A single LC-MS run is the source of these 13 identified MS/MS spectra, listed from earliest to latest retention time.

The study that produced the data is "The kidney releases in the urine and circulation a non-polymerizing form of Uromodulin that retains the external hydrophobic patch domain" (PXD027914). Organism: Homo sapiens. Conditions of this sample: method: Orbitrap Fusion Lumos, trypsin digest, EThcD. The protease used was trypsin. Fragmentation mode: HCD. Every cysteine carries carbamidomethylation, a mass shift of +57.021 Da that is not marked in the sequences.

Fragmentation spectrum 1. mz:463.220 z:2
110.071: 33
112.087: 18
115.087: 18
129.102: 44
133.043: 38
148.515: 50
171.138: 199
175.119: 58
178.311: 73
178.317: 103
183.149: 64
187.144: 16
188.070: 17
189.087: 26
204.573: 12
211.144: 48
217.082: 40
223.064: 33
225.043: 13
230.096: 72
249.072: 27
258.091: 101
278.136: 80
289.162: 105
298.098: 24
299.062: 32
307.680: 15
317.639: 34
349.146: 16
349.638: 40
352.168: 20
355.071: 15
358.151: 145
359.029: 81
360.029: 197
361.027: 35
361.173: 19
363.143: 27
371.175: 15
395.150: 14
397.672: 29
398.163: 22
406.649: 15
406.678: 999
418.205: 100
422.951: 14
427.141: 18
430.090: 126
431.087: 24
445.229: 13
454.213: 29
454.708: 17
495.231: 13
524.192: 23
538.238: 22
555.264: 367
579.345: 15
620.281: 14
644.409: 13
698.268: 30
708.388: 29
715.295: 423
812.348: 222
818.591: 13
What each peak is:
H immonium: 110.071
R-NH3 immonium: 112.087
C(cam) immonium: 133.043
y1: 175.119
a2: 183.149
b2: 211.144
internal PC-CO: 230.096
internal PC: 258.091
y4(2+): 278.136
y2: 289.162
internal CH: 298.098
y5-H2O(2+): 349.146
y5-NH3(2+): 349.638
y5(2+): 358.151
b3: 371.175
internal PCH: 395.150
y6-H2O(2+): 397.672
y6-NH3(2+): 398.163
y6(2+): 406.678
y3: 418.205
internal CHE: 427.141
precursor-H2O(2+): 454.213
precursor-NH3(2+): 454.708
internal PCHE: 524.192
y4-NH3: 538.238
y4: 555.264
y5-NH3: 698.268
y5: 715.295
y6: 812.348
Putative peptide: LPCHENR (near certain, 99%)
Cleavages seen: 6 of 6
Protein: Isoform C of Fibulin-1 (FBLN1, P23142-4)
Taxon: Homo sapiens

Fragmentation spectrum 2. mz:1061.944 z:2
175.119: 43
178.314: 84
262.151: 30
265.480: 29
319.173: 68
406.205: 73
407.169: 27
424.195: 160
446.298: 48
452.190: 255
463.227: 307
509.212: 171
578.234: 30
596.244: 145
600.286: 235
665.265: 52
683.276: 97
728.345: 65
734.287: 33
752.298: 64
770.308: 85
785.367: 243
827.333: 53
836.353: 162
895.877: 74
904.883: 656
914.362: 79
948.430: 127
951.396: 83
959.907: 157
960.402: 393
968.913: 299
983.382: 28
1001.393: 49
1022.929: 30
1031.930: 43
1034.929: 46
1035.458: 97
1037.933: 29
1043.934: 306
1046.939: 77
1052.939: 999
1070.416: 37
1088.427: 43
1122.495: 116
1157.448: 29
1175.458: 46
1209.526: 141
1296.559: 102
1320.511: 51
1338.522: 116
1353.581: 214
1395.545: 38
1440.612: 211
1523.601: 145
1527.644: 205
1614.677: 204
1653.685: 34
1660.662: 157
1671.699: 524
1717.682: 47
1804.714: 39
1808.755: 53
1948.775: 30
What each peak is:
y1: 175.119
y2: 262.151
y3: 319.173
y4: 406.205
a4: 424.195
b4: 452.190
y5: 463.227
b5: 509.212
b6-H2O: 578.234
b6: 596.244
y6: 600.286
b7-H2O: 665.265
b7: 683.276
y7: 728.345
b8-H2O: 752.298
b8: 770.308
y8: 785.367
b9: 827.333
y18(2+): 836.353
y19-H2O(2+): 895.877
y19(2+): 904.883
b10: 914.362
y9: 948.430
y20-H2O(2+): 959.907
y20-NH3(2+): 960.402
y20(2+): 968.913
b11-H2O: 983.382
b11: 1001.393
y10: 1035.458
precursor-H2O(2+): 1052.939
b12-H2O: 1070.416
b12: 1088.427
y11: 1122.495
b13-H2O: 1157.448
b13: 1175.458
y12: 1209.526
y13: 1296.559
b14-H2O: 1320.511
b14: 1338.522
y14: 1353.581
b15: 1395.545
y15: 1440.612
b16: 1523.601
y16: 1527.644
y17: 1614.677
y18-H2O: 1653.685
b17: 1660.662
y18: 1671.699
b18: 1717.682
b19: 1804.714
y19: 1808.755
b21: 1948.775
Putative peptide: GEQHGSSSGSSSSYGQHGSGSR (near certain, 99%)
Cleavages seen: 20 of 21
Protein: Hornerin (HRNR, Q86YZ3)
Taxon: Homo sapiens

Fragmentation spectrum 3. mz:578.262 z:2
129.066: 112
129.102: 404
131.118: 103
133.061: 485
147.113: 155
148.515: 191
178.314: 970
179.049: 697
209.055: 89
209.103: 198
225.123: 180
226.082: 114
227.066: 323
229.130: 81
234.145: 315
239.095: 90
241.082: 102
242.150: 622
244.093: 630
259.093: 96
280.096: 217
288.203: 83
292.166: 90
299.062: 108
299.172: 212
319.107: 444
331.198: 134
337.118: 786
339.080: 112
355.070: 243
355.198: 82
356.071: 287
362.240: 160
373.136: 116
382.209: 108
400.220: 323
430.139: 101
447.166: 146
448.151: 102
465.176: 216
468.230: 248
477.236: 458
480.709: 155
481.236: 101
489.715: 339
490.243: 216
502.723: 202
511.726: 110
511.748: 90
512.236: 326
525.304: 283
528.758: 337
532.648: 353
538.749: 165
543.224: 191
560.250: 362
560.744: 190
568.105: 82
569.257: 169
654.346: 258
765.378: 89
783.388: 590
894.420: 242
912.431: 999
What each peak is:
y1-H2O: 129.102
y1: 147.113
b2-H2O: 226.082
b2-NH3: 227.066
y2: 234.145
b2: 244.093
y3: 362.240
b3: 373.136
y8-H2O(2+): 511.748
y8-NH3(2+): 512.236
y4: 525.304
precursor-H2O(2+): 569.257
y5: 654.346
y6-H2O: 765.378
y6: 783.388
y7-H2O: 894.420
y7: 912.431
Putative peptide: DQEEEYKSK (near certain, 99%)
Cleavages seen: 7 of 8
Protein: Keratin, type II cytoskeletal 78 (KRT78, Q8N1N4)
Taxon: Homo sapiens

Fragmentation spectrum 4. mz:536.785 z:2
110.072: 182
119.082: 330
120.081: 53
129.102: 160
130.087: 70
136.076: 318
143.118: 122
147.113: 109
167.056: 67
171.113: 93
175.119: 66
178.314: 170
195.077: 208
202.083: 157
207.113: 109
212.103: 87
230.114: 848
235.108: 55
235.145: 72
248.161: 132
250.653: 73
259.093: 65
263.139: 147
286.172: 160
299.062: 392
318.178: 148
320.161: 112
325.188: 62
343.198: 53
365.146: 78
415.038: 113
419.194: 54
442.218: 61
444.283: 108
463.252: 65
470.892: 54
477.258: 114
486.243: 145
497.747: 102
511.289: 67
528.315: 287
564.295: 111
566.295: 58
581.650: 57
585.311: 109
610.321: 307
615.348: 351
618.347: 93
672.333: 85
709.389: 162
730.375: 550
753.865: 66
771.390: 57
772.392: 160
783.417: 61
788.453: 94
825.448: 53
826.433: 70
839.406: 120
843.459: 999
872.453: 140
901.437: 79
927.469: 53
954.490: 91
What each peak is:
y1-H2O: 129.102
y1-NH3: 130.087
y1: 147.113
b2-H2O: 212.103
b2: 230.114
y3: 318.178
b3-H2O: 325.188
b3: 343.198
y9-H2O(2+): 477.258
y5-NH3: 511.289
y5: 528.315
y6: 615.348
y7: 730.375
y8-H2O: 825.448
y8-NH3: 826.433
y8: 843.459
y9-NH3: 954.490
Putative peptide: TQIDSPLNGK (near certain, 99%)
Cleavages seen: 6 of 9
Protein: Vascular cell adhesion protein 1 (VCAM1, P19320)
Taxon: Homo sapiens

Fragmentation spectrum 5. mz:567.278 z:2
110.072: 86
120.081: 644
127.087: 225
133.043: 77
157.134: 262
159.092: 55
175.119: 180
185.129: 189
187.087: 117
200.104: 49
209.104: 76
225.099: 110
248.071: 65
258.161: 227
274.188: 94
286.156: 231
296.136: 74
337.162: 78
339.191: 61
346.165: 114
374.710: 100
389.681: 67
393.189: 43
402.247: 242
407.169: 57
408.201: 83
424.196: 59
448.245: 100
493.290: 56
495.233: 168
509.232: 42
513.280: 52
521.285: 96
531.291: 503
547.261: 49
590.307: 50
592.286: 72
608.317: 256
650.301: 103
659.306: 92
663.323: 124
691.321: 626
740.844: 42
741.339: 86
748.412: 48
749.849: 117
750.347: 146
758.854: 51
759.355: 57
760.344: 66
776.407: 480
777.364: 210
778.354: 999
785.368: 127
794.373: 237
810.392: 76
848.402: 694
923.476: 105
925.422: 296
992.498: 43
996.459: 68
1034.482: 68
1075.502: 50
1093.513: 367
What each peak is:
W immonium: 159.092
a2: 258.161
b2: 286.156
y9-NH3(2+): 509.232
y7-H2O: 759.355
y7-NH3: 760.344
y7: 777.364
y8: 848.402
y9: 1034.482
Putative peptide: VWAGTEEVDK (very likely, 90%)
Cleavages seen: 3 of 9
Protein: Cubilin (CUBN, O60494)
Taxon: Homo sapiens

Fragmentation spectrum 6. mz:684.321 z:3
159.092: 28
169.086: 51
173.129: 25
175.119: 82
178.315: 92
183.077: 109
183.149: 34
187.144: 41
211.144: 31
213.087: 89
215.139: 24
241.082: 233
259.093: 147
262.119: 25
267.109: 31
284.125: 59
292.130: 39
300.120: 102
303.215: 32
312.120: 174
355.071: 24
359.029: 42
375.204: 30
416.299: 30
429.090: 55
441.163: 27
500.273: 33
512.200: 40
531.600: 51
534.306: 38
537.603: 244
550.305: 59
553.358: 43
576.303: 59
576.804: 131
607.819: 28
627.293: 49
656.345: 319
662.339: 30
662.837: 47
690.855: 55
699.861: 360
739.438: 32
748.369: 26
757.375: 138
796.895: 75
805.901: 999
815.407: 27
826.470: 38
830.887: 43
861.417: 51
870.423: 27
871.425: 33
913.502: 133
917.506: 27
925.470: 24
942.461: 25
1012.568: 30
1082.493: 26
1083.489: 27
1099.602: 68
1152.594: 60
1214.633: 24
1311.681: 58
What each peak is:
W immonium: 159.092
y1: 175.119
b2: 183.077
internal PD: 213.087
internal EE-H2O: 241.082
internal EE: 259.093
a3: 284.125
internal PDS: 300.120
y2: 303.215
b3: 312.120
y3: 416.299
b4: 441.163
internal PDSPD: 512.200
y9(2+): 550.305
y4: 553.358
y10(2+): 607.819
y11(2+): 656.345
y12-H2O(2+): 690.855
y12(2+): 699.861
y5: 739.438
y13-H2O(2+): 748.369
y13(2+): 757.375
y14-H2O(2+): 796.895
y14(2+): 805.901
y6: 826.470
y15-H2O(2+): 861.417
y15(2+): 870.423
y7: 913.502
y8: 1012.568
y9: 1099.602
y10: 1214.633
y11: 1311.681
Putative peptide: (pyro)-QAEEPDSPDSVSSWHLKR (near certain, 99%)
Cleavages seen: 16 of 17
Protein: Ephrin type-B receptor 6 (EPHB6, O15197)
Taxon: Homo sapiens

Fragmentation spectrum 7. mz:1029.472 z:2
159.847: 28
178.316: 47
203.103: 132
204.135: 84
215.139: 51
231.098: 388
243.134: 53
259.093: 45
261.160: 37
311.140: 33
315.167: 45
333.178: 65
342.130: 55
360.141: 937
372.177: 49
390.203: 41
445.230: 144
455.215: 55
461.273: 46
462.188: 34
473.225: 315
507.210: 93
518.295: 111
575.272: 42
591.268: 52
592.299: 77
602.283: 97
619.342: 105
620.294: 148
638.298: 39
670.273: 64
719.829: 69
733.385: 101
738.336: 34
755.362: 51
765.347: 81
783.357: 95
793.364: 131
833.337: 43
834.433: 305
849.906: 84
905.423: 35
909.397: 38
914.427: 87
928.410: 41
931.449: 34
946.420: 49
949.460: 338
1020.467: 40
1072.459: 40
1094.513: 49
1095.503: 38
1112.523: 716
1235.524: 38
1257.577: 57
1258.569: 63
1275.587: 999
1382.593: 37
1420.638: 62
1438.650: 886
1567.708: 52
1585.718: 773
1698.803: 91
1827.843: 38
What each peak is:
a2: 203.103
y2: 204.135
internal EI-CO: 215.139
b2: 231.098
internal EI: 243.134
internal EE: 259.093
internal IF: 261.160
internal FY: 311.140
y3-H2O: 315.167
y3: 333.178
b3-H2O: 342.130
b3: 360.141
internal EEI: 372.177
internal EIF: 390.203
a4: 445.230
b4-H2O: 455.215
y4: 461.273
b4: 473.225
y5: 518.295
a5: 592.299
b5-H2O: 602.283
y6: 619.342
b5: 620.294
y11(2+): 638.298
y12(2+): 719.829
y7: 733.385
a6: 755.362
b6-H2O: 765.347
b6: 783.357
y13(2+): 793.364
y8: 834.433
y14(2+): 849.906
y15-H2O(2+): 905.423
y15(2+): 914.427
b7-H2O: 928.410
y9-H2O: 931.449
b7: 946.420
y9: 949.460
precursor-H2O(2+): 1020.467
y10-H2O: 1094.513
y10-NH3: 1095.503
y10: 1112.523
y11-H2O: 1257.577
y11-NH3: 1258.569
y11: 1275.587
y12-H2O: 1420.638
y12: 1438.650
y13-H2O: 1567.708
y13: 1585.718
y14: 1698.803
y15: 1827.843
Putative peptide: TEEIFYYYDTNTGKEGK (near certain, 99%)
Cleavages seen: 14 of 16
Protein: Olfactomedin-4 (OLFM4, Q6UX06)
Taxon: Homo sapiens

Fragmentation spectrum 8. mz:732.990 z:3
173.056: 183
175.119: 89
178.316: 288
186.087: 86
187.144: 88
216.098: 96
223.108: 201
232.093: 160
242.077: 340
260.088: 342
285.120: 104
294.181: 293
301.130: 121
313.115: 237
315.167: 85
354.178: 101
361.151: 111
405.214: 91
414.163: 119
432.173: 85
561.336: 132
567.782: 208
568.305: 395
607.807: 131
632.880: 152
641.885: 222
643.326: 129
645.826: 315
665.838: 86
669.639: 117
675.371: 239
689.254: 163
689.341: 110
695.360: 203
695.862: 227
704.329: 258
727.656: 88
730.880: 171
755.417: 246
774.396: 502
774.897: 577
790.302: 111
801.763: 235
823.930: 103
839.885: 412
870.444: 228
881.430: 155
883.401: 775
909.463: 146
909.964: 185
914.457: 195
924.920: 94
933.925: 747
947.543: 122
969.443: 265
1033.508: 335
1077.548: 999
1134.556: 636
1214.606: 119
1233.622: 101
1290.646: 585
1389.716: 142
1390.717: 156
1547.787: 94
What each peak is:
b2: 173.056
internal GSA: 216.098
a3: 232.093
b3-H2O: 242.077
b3: 260.088
y2: 294.181
b4-H2O: 313.115
y3-H2O: 405.214
b5-H2O: 414.163
b5: 432.173
y10(2+): 607.807
y11(2+): 689.341
y14(2+): 839.885
y7: 881.430
y15(2+): 883.401
y16-H2O(2+): 924.920
y16(2+): 933.925
y17(2+): 969.443
y9: 1077.548
y10: 1214.606
Putative peptide: DGSATSGEDYHPVSEEIEFK (near certain, 99%)
Cleavages seen: 10 of 19
Protein: FRAS1-related extracellular matrix protein 2 (FREM2, Q5SZK8)
Taxon: Homo sapiens

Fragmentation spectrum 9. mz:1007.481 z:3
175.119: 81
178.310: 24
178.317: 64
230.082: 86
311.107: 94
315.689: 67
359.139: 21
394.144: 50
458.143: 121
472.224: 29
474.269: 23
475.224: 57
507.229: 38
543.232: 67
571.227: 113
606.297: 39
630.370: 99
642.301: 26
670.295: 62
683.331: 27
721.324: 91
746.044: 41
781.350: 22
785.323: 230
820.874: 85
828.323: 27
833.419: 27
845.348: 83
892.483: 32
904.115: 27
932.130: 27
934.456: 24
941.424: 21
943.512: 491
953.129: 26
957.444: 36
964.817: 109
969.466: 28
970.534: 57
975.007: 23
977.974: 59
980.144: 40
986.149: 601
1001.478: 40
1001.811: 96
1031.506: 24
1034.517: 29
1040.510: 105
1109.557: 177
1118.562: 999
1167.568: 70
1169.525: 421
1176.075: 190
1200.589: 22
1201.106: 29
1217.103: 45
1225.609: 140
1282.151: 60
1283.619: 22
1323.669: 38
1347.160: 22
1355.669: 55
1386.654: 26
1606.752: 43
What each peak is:
y1: 175.119
b2: 311.107
y5(2+): 315.689
b3-CH4SO: 394.144
b3: 458.143
internal M(ox)IVD: 475.224
b4-CH4SO: 507.229
a4: 543.232
b4: 571.227
b5-CH4SO: 606.297
y5: 630.370
a5: 642.301
b5: 670.295
b6-CH4SO: 721.324
b6: 785.323
y25(3+): 904.115
y17(2+): 934.456
y26(3+): 953.129
y18-NH3(2+): 969.466
y18(2+): 977.974
precursor-CH4SO(3+): 986.149
precursor-H2O(3+): 1001.478
precursor-NH3(3+): 1001.811
y19(2+): 1034.517
y21-H2O(2+): 1109.557
y21(2+): 1118.562
y22-NH3(2+): 1167.568
y22(2+): 1176.075
y23-NH3(2+): 1217.103
y23(2+): 1225.609
y24(2+): 1282.151
y25-CH4SO(2+): 1323.669
y25-NH3(2+): 1347.160
y25(2+): 1355.669
Putative peptide: YM(ox)M(ox)IVDPAISSSGPAGSYRPYDEGLRR (very likely, 90%)
Cleavages seen: 11 of 26
Protein: Lysosomal alpha-glucosidase (GAA, P10253)
Taxon: Homo sapiens

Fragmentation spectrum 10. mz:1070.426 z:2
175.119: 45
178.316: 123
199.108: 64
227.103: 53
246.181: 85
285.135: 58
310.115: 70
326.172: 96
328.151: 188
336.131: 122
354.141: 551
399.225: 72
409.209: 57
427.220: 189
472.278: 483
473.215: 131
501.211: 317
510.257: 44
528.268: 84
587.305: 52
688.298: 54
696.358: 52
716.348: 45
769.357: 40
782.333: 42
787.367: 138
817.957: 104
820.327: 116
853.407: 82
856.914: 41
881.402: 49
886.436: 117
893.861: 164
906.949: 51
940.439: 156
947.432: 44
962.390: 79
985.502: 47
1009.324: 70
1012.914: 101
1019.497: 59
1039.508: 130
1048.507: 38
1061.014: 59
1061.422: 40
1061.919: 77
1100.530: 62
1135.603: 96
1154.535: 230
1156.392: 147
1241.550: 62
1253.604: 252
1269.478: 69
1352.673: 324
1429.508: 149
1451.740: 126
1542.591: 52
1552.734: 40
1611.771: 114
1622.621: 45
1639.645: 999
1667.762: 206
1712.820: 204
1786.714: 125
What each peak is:
y1: 175.119
b3-H2O: 336.131
b3: 354.141
a4: 473.215
b4: 501.211
y12(2+): 820.327
y13(2+): 893.861
y14(2+): 962.390
y7: 1009.324
y15(2+): 1012.914
precursor-H2O(2+): 1061.422
precursor-NH3(2+): 1061.919
y8: 1156.392
y9: 1269.478
y10: 1429.508
y11: 1542.591
y12-NH3: 1622.621
y12: 1639.645
y13: 1786.714
Putative peptide: DTHFPICIFCCGCCHR (near certain, 99%)
Cleavages seen: 10 of 15
Protein: Hepcidin (HAMP, P81172)
Taxon: Homo sapiens
Likely interfering peptide: TPEVTCVVVDVSHEDPEVK (2+, m/z 1070.02): b2 199.108, y2 246.181, b3 328.151, b4 427.220, y4 472.278, b5 528.268, y5 587.305, b6 688.298, y6 716.348, b7 787.367, y7 853.407, b8 886.436, y8 940.439, b9 985.502, y9 1039.508, b10 1100.530, y10 1154.535, y11 1253.604, y12 1352.673, y13 1451.740, b14 1552.734, y14 1611.771, b15 1667.762, y15 1712.820

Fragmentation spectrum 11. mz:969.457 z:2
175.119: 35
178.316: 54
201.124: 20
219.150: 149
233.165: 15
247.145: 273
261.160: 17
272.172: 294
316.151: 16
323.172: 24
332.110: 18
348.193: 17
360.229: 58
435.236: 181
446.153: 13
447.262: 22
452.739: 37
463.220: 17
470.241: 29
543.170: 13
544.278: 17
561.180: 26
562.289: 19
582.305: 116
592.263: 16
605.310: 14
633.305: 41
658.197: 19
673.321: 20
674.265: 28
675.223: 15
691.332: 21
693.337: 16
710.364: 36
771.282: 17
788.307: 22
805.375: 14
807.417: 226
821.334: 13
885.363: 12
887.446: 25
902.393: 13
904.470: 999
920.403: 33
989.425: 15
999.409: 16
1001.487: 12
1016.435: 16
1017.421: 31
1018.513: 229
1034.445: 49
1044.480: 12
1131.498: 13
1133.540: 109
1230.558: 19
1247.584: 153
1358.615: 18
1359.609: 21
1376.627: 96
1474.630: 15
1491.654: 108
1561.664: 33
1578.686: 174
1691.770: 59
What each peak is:
y1: 175.119
internal LS: 201.124
a2: 219.150
internal FL-CO: 233.165
b2: 247.145
internal FL: 261.160
y2: 272.172
internal LSD: 316.151
internal PPQ: 323.172
internal SDE: 332.110
internal FLS: 348.193
b3: 360.229
y3: 435.236
internal SDEN: 446.153
b4: 447.262
internal FLSD: 463.220
internal PPQF: 470.241
b5-H2O: 544.278
b5: 562.289
y4: 582.305
internal PPQFY: 633.305
b6-H2O: 673.321
b6: 691.332
y5-NH3: 693.337
y5: 710.364
b7: 805.375
y6: 807.417
y7-NH3: 887.446
b8-H2O: 902.393
y7: 904.470
b8: 920.403
y8-NH3: 1001.487
b9-H2O: 1016.435
b9-NH3: 1017.421
y8: 1018.513
b9: 1034.445
b10: 1131.498
y9: 1133.540
y10-NH3: 1230.558
y10: 1247.584
y11-H2O: 1358.615
y11-NH3: 1359.609
y11: 1376.627
y12-NH3: 1474.630
y12: 1491.654
y13-NH3: 1561.664
y13: 1578.686
y14: 1691.770
Putative peptide: VFLSDENDNPPQFYPR (near certain, 99%)
Cleavages seen: 14 of 15
Protein: Protocadherin-16 (DCHS1, Q96JQ0)
Taxon: Homo sapiens

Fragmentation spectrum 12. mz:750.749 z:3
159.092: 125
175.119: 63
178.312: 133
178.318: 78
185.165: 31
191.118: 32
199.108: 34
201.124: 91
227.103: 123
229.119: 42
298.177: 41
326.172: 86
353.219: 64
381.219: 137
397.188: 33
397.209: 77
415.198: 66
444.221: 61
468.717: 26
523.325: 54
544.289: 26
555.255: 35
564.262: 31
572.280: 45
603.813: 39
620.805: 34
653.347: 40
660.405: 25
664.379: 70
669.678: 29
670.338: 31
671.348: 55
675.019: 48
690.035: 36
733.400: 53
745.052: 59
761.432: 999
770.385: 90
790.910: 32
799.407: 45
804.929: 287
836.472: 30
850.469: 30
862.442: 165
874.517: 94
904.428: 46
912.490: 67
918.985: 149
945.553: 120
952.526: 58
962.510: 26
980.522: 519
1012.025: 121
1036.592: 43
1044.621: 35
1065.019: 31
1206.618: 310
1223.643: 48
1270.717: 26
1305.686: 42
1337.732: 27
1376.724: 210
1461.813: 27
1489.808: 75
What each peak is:
y1: 175.119
internal PE-CO: 199.108
internal EV-CO: 201.124
internal PE: 227.103
internal EV: 229.119
internal PEV: 326.172
y7(2+): 381.219
internal PEVA: 397.209
b4: 544.289
b10(2+): 603.813
b11(2+): 653.347
y6: 664.379
y7: 761.432
b6: 770.385
y8: 874.517
y9: 945.553
a8: 952.526
b8-H2O: 962.510
b8: 980.522
y10: 1044.621
b10: 1206.618
y12: 1270.717
b11: 1305.686
b12: 1376.724
a13: 1461.813
b13: 1489.808
Putative peptide: (pyro)-QLYRPEPLPEVALPGSFVVR (very likely, 90%)
Cleavages seen: 9 of 19
Protein: Protocadherin-16 (DCHS1, Q96JQ0)
Taxon: Homo sapiens

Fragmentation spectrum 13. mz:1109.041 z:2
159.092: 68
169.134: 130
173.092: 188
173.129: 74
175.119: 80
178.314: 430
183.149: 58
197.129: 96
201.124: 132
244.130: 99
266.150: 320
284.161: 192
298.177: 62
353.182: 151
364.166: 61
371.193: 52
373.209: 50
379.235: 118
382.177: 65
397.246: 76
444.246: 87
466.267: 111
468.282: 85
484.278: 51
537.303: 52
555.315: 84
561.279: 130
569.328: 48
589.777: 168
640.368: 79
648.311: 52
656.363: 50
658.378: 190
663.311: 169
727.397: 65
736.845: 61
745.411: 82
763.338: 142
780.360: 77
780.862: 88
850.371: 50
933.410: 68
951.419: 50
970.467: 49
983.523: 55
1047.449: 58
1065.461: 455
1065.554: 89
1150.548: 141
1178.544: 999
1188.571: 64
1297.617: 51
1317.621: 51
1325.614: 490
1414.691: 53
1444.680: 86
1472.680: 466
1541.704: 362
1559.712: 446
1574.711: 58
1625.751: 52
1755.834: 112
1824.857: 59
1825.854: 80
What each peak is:
y1: 175.119
b2-H2O: 197.129
b3-H2O: 298.177
y6-H2O: 780.360
y8: 970.467
y10: 1188.571
y11: 1317.621
y14: 1574.711
y15-CH4SO: 1625.751
Putative peptide: LTTLVDADAEAFTAYLEAM(ox)R (very likely, 90%)
Cleavages seen: 5 of 19
Protein: Formimidoyltransferase-cyclodeaminase (FTCD, O95954)
Taxon: Homo sapiens